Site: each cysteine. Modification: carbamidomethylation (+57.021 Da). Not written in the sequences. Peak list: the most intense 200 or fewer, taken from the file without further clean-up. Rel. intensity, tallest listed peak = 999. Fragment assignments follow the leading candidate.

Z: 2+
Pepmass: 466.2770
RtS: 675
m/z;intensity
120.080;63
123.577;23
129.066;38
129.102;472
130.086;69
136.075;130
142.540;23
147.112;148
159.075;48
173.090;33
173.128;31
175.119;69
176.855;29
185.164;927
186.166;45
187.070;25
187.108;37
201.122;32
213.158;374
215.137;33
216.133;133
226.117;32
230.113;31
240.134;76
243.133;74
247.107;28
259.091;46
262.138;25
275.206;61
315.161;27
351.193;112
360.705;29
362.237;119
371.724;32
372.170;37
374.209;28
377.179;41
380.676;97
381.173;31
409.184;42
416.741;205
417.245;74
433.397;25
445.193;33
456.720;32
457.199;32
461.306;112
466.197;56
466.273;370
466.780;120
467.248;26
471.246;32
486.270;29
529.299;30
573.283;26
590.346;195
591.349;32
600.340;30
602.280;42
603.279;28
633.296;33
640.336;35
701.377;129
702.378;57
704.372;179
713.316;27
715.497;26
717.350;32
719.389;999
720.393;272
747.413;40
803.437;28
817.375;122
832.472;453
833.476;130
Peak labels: y_1 at 147.112, y_2 at 275.206, y_3 at 362.237, y_4 at 461.306, y_5 at 590.346, y_6 at 719.389, y_7 at 832.472, y_7++ at 416.741, b_2 at 213.158, b_4 at 471.246, y_1-H2O at 129.102, y_1-NH3 at 130.086, y_6-H2O at 701.377, y_6-H2O++ at 351.193, a_2 at 185.164, precursor++ at 466.273, int(VS) at 187.108, int(LE-CO) at 215.137, int(SK) at 216.133, int(LE) at 243.133, int(EE) at 259.091, int(EEVS) at 445.193, a_2 M+1 at 186.166, y_7++ M+1 at 417.245, y_5 M+1 at 591.349, y_6-H2O M+1 at 702.378, y_6 M+1 at 720.393, y_7 M+1 at 833.476
Call: VLEEVSKK
P(correct): 0.99
Mods: none
Precursor mass error: +0.9 ppm
Protein match: poly(A)-specific ribonuclease (ccr-4, B3GWC3)
Location: 493-500
Measured neutral mass: 930.539 Da
Order not shown by the fragments: none

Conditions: Organism: Caenorhabditis elegans. Recorded for this sample: material: embryos; treatment: heat stress (26 °C); extract: GFP-Trap immunoprecipitation. Enzyme: trypsin. Instrument: Orbitrap Exploris 480 (fragmentation by HCD).